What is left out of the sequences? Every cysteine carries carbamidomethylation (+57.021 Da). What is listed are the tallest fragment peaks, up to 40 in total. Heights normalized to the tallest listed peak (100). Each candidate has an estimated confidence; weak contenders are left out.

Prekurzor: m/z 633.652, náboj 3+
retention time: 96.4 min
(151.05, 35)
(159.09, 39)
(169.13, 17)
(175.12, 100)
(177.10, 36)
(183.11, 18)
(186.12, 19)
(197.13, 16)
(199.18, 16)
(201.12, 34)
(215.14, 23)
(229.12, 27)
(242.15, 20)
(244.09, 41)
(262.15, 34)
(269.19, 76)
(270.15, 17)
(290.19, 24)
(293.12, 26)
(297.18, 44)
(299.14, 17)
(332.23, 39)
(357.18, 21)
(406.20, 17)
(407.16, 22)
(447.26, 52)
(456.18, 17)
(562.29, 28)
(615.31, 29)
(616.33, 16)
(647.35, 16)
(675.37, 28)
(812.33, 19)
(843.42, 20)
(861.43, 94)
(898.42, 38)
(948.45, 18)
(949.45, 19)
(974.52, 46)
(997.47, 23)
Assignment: IDQYYELLGELDN(deam)GKK
Assignment confidence: high, 98%
Intensity explained: 36%; Cleavages seen: 8 of 15; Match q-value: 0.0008; Stretches of unproven order: I1-D2, Y4-L7, G9-E10, G14-K16
Ion assignments: 201.12: a2; 229.12: b2; 332.23: y3; 357.18: b3; 406.20: int(YEL); 407.16: int(DQY); 447.26: y4; 456.18: int(YYE); 562.29: y5; 675.37: y6; 843.42: y8-18; 861.43: y8; 974.52: y9

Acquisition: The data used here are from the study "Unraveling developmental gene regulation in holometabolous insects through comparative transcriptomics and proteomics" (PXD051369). The sample analysed here came from Bombyx mori. The sample: material: whole animal; time: egg, freshly laid (white); stage: egg. Proteolysis: trypsin. Mass spectrometer Orbitrap Exploris 480, fragmentation HCD.